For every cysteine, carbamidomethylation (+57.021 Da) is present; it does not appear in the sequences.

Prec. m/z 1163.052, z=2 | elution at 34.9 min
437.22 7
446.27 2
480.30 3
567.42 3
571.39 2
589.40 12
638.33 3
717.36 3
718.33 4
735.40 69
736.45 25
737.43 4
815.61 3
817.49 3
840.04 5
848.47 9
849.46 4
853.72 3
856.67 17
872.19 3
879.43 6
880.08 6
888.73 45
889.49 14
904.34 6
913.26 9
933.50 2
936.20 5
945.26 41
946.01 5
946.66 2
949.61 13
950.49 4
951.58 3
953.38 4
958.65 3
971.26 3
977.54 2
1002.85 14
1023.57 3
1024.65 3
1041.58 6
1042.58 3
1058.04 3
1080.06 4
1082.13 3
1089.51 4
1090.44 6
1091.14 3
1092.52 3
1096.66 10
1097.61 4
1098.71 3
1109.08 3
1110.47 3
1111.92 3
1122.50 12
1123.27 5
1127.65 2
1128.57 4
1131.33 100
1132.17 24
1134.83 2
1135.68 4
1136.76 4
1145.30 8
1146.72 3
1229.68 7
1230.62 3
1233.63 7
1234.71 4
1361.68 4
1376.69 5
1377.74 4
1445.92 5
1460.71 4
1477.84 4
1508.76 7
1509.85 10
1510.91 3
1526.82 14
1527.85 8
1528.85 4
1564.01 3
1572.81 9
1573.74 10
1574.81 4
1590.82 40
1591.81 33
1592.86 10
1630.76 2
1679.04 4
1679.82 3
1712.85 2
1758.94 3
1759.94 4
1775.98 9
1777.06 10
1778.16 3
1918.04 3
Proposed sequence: no peptide assigned

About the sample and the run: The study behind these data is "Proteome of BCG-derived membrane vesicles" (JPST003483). Organism: Mycobacterium tuberculosis variant bovis BCG. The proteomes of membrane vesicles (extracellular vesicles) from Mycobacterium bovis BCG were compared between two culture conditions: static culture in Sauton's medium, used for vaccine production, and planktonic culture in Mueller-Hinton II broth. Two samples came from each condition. Vesicle proteins (10 µg) separated by 12% SDS-PAGE, Coomassie stained, 4 gel pieces per lane excised, reduced, alkylated, trypsin in-gel digested; nanoLC-MS/MS on Orbitrap Velos Pro with Advance UHPLC. Recorded for this sample: strain: BCG; material: membrane vesicles; extract: SDS-PAGE in-gel tryptic digest. Cleaved with trypsin. For these measurements the instrument was LTQ Orbitrap Velos Pro. The fragment scans are low resolution (about ±0.5 m/z).